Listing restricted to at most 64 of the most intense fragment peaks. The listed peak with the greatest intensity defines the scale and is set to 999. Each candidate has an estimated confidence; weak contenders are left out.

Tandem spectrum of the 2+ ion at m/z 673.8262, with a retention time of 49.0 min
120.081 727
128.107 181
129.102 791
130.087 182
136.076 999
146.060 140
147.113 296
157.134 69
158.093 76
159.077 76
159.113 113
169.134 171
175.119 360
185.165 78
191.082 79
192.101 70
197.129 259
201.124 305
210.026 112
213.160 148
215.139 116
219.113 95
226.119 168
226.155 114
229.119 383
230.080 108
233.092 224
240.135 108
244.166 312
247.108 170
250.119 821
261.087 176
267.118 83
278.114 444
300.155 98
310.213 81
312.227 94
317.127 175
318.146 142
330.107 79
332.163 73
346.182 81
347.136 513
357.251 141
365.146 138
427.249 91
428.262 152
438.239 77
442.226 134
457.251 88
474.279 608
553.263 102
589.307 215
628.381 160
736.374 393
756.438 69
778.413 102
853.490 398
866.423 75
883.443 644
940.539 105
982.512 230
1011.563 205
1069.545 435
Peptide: NYSVFFDKNGR [99%]
Mods: none; Formula: C61H87N17O18; Calculated monoisotopic mass: 1345.6415 Da; Mass error: -2.7 ppm; Intensity explained: 50%; Bond coverage: 8 of 10; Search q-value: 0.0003; Neutral mass: 1345.638 Da; Residues the ladder does not order: N1-Y2, N9-G10
Annotation: [(175.12, "y1"), (346.18, "y3"), (474.28, "y4"), (589.31, "y5"), (736.37, "y6"), (883.44, "y7"), (442.23, "y7++"), (982.51, "y8"), (1069.55, "y9"), (278.11, "b2"), (365.15, "b3"), (158.09, "y1-NH3"), (457.25, "y4-NH3"), (866.42, "y7-NH3"), (261.09, "b2-NH3"), (347.14, "b3-H2O"), (250.12, "a2"), (120.08, "immonium F"), (136.08, "immonium Y")]

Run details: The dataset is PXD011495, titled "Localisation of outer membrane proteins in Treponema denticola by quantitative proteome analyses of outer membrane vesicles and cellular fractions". Derived from Treponema denticola ATCC 35405. The sample: strain: ATCC 35405. The sample was digested using trypsin. Precursors were fragmented using HCD; instrument: Q Exactive.